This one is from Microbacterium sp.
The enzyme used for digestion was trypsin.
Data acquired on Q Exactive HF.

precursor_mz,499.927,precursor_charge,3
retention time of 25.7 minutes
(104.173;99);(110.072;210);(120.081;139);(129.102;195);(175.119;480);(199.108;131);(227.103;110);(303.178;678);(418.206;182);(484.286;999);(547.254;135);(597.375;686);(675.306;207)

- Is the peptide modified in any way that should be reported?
  No, there is none to report.

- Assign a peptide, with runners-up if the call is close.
  VRVEIPEQEDQR
Estimated probability: 99%
Also possible: none found

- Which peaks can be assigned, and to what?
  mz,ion
120.081,b2-NH3^2+
175.119,y1
199.108,int. PE-CO
227.103,int. PE
303.178,y2
418.206,y3
484.286,b4
547.254,y4
597.375,b5
675.306,y5

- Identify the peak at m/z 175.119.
  What appears at m/z 175.119 is y1, namely the last residue (R), charge 1+.

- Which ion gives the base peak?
  m/z 484.286 corresponds to b4, i.e. the first 4 residues (VRVE), charge 1+.